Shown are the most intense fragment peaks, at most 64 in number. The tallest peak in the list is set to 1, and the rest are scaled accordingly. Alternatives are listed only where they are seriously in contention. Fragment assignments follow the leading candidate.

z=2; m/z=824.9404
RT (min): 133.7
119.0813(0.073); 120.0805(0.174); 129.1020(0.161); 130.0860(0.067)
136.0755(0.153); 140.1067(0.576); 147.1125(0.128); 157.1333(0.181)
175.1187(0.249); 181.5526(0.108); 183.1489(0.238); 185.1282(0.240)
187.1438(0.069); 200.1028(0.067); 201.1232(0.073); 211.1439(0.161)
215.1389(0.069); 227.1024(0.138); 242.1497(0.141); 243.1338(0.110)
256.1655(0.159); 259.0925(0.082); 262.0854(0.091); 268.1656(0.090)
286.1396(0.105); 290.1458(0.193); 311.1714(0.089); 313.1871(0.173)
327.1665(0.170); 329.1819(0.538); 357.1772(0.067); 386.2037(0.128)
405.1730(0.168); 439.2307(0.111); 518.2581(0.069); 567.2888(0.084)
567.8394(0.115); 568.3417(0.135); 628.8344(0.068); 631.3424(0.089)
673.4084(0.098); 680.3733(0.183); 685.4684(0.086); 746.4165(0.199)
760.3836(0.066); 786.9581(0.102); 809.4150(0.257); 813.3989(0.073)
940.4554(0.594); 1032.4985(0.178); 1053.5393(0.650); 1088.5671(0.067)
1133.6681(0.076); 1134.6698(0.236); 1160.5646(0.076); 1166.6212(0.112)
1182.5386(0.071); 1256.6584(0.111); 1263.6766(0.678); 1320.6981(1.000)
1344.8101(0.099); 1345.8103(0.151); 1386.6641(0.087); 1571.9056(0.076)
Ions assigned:
immonium Y: 136.0755
y1: 175.1187
internal PI-CO: 183.1489
internal PI: 211.1439
internal EL-CO: 215.1389
internal GK(+56.03): 242.1497
internal EL: 243.1338
internal GPI: 268.1656
b3-H2O: 311.1714
b3: 329.1819
b4: 386.2037
y3: 439.2307
y4: 567.2888
y5: 680.3733
y6: 809.4150
y7: 940.4554
y8: 1053.5393
y9: 1166.6212
y10: 1263.6766
y11: 1320.6981
Best candidate: SGK(+56.03)GPILMELQTYR
How sure: 90%
Close rivals: none in contention
Modified residues: propionylation on K3; Molecular formula: C73H121N19O22S; Monoisotopic mass: 1647.8654 Da; Intensity explained: 50%; Cleavages seen: 10 of 13; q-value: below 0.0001; Precursor neutral mass: 1647.866 Da; Order taken from the database: S1-K3, T12-Y13

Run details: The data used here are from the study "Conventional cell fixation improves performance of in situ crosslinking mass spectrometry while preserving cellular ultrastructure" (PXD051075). The study's record names Escherichia coli and Homo sapiens. Experimental condition: strain: A549; material: cells; treatment: no fixation; dose: 1 mM labeling reagent; time: 30 min labeling; medium: Ham's F-12K with 10% FBS. Enzyme: trypsin. Which instrument and fragmentation? Orbitrap Eclipse and HCD.